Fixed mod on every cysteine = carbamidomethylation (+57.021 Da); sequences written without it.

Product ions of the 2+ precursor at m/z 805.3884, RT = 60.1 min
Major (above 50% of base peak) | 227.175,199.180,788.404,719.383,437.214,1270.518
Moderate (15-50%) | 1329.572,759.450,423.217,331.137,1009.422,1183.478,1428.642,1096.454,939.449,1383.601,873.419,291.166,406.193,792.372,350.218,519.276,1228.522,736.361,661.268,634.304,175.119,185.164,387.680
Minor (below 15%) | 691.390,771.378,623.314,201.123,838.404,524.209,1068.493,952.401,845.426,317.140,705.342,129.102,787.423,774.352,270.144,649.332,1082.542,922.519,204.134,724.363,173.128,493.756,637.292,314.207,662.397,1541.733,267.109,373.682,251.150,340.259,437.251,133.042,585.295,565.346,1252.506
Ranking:
1) ILLSSSGCSADIDSGK (99%)
Modifications: only the fixed ones
Elemental formula: C65H112N18O27S
Monoisotopic mass: 1608.7665 Da
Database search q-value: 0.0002
From protein: Volume-regulated anion channel subunit LRRC8B (LRRC8B, Q6P9F7)
Protein positions: 188-203
Precursor neutral mass: 1608.762 Da
Stretches of unproven order: G15-K16
Fragment ions:
129.102 → y1-18
133.042 → imm(C(cam))
199.180 → a2
204.134 → y2
227.175 → b2
291.166 → y3
314.207 → LLS internal
340.259 → b3
387.680 → y8-18^2
406.193 → y4
519.276 → y5
634.304 → y6
705.342 → y7
792.372 → y8
952.401 → y9
1009.422 → y10
1096.454 → y11
1183.478 → y12
1252.506 → y13-18
1270.518 → y13
1383.601 → y14
Probably co-isolated: VLHEAEGHIVTCETNTGEVYR/3 at m/z 805.39, with y1 175.119, b3 350.218, y3 437.251, y5 623.314, y6 724.363, b7 736.361, y7 838.404, b8 873.419, y8 939.449, y9 1068.493, y10 1228.522, y11 1329.572, y12 1428.642

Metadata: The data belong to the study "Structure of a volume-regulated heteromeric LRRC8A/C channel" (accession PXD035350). The study covers Homo sapiens and Mus musculus. Affinity-purified complexes digested with iST kit, heavy peptides spiked in; nanoUPLC C18 column, 60 min gradient, Orbitrap Exploris 480 in PRM mode and DDA. Digested with trypsin. Spectra from Orbitrap Exploris 480.